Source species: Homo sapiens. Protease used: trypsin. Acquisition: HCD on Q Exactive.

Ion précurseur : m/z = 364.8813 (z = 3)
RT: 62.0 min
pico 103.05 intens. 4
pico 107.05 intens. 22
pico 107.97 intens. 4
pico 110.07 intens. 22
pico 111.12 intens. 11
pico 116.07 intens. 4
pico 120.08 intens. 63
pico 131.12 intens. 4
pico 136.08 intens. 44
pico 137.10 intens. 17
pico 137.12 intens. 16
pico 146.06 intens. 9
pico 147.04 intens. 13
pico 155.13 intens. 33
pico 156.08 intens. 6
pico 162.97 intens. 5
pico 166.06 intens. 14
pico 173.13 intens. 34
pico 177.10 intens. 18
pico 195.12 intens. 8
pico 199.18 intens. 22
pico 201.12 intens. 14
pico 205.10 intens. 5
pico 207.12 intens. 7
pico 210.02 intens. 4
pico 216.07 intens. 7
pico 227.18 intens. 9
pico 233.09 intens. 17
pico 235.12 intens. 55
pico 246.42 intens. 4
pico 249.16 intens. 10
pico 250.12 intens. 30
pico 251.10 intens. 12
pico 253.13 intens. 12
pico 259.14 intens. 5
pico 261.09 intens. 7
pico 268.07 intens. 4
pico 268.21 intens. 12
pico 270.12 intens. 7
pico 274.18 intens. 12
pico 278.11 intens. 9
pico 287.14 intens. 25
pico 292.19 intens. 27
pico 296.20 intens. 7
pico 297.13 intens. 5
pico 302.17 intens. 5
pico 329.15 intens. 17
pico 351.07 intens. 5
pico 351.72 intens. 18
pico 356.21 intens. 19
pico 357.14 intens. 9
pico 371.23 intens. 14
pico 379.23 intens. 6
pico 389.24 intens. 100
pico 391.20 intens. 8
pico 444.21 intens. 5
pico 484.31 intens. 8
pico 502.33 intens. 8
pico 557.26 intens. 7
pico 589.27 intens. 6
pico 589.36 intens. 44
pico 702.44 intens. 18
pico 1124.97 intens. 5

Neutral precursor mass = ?
Multiplying (m/z − 1.00728) by 3 gives a neutral mass of 1091.622 Da.

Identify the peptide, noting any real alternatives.
NYLLSLPHK[Label:13C(6)15N(2)]
How sure: near certain, 99%
Other contenders: nothing close

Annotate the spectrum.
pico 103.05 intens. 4 unassigned
pico 107.05 intens. 22 unassigned
pico 107.97 intens. 4 unassigned
pico 110.07 intens. 22 imm(H)
pico 111.12 intens. 11 unassigned
pico 116.07 intens. 4 unassigned
pico 120.08 intens. 63 unassigned
pico 131.12 intens. 4 unassigned
pico 136.08 intens. 44 imm(Y)
pico 137.10 intens. 17 unassigned
pico 137.12 intens. 16 y1-H2O
pico 146.06 intens. 9 unassigned
pico 147.04 intens. 13 unassigned
pico 155.13 intens. 33 y1
pico 156.08 intens. 6 unassigned
pico 162.97 intens. 5 unassigned
pico 166.06 intens. 14 unassigned
pico 173.13 intens. 34 unassigned
pico 177.10 intens. 18 unassigned
pico 195.12 intens. 8 y3^2
pico 199.18 intens. 22 unassigned
pico 201.12 intens. 14 unassigned
pico 205.10 intens. 5 unassigned
pico 207.12 intens. 7 unassigned
pico 210.02 intens. 4 unassigned
pico 216.07 intens. 7 unassigned
pico 227.18 intens. 9 unassigned
pico 233.09 intens. 17 unassigned
pico 235.12 intens. 55 unassigned
pico 246.42 intens. 4 unassigned
pico 249.16 intens. 10 unassigned
pico 250.12 intens. 30 a2
pico 251.10 intens. 12 unassigned
pico 253.13 intens. 12 unassigned
pico 259.14 intens. 5 unassigned
pico 261.09 intens. 7 b2-NH3
pico 268.07 intens. 4 unassigned
pico 268.21 intens. 12 unassigned
pico 270.12 intens. 7 unassigned
pico 274.18 intens. 12 y2-H2O
pico 278.11 intens. 9 b2
pico 287.14 intens. 25 unassigned
pico 292.19 intens. 27 y2
pico 296.20 intens. 7 unassigned
pico 297.13 intens. 5 unassigned
pico 302.17 intens. 5 unassigned
pico 329.15 intens. 17 unassigned
pico 351.07 intens. 5 unassigned
pico 351.72 intens. 18 y6^2
pico 356.21 intens. 19 unassigned
pico 357.14 intens. 9 unassigned
pico 371.23 intens. 14 y3-H2O
pico 379.23 intens. 6 unassigned
pico 389.24 intens. 100 y3
pico 391.20 intens. 8 b3
pico 444.21 intens. 5 unassigned
pico 484.31 intens. 8 y4-H2O
pico 502.33 intens. 8 y4
pico 557.26 intens. 7 unassigned
pico 589.27 intens. 6 unassigned
pico 589.36 intens. 44 y5
pico 702.44 intens. 18 y6
pico 1124.97 intens. 5 unassigned

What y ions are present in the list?
y1, y2, y3, y4, y5 and y6.

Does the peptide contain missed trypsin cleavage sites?
None were missed.

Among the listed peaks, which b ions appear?
b2 and b3.